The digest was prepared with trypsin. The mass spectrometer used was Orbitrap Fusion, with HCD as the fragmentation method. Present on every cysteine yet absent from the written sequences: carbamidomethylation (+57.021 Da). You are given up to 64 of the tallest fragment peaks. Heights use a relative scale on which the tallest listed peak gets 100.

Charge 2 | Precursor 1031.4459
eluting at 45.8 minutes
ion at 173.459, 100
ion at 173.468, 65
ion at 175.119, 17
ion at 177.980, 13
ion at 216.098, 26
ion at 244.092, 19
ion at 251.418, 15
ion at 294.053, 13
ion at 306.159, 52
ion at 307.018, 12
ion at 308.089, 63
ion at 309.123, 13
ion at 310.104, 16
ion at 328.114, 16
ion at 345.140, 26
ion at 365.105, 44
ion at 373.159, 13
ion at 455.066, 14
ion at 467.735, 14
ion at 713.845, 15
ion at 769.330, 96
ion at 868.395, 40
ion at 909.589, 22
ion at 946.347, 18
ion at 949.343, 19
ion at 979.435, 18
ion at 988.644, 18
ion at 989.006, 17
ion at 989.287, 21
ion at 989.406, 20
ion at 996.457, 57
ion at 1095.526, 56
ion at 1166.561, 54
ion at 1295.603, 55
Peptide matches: {"TNESDGYEAVQVGYQDMR": "99%"}
PTMs: none
Monoisotopic mass: 2060.8745 Da
Error: +1.3 ppm
Bonds covered: 10 of 17
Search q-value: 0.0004
Precursor neutral mass: 2060.877 Da
Assigned peaks: y(1) (175.119) | y(2) (306.159) | y(6) (769.330) | y(7) (868.395) | y(8) (996.457) | y(9) (1095.526) | y(10) (1166.561) | y(11) (1295.603) | b(2) (216.098) | b(3) (345.140) | y(8)-NH3 (979.435) | b(3)-NH3 (328.114) | b(9)-H2O (949.343) | internal NE (244.092)